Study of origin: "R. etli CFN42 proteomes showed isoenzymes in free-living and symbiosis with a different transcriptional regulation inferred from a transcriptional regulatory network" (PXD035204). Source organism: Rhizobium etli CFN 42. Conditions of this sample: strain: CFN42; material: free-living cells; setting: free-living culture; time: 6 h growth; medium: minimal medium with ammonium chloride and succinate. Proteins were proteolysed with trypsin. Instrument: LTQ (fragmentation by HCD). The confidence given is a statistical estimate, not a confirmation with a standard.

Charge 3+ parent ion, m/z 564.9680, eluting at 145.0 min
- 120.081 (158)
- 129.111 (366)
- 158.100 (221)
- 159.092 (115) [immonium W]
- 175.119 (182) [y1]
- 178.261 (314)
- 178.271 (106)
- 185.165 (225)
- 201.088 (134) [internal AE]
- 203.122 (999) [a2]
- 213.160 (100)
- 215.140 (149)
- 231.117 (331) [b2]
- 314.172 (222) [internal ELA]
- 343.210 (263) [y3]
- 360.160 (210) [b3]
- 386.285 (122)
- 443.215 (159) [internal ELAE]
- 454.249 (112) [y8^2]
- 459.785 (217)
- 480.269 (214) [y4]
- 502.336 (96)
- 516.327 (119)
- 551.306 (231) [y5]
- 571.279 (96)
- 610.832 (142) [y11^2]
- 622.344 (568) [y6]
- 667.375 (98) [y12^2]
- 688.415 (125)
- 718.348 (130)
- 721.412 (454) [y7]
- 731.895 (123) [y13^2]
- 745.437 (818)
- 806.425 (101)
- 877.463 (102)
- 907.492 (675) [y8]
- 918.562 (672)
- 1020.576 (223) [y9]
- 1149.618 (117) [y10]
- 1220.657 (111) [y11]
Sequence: MVELAEIWVAAHPAR
Estimated confidence: almost certain
Lower-ranked matches: none
Calculated monoisotopic mass: 1691.8817 Da
Matched intensity: 57%
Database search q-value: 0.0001
Source protein: Hypothetical conserved protein (RHE_PA00164, Q2K2P8)
Species: Rhizobium etli
Neutral mass: 1691.882 Da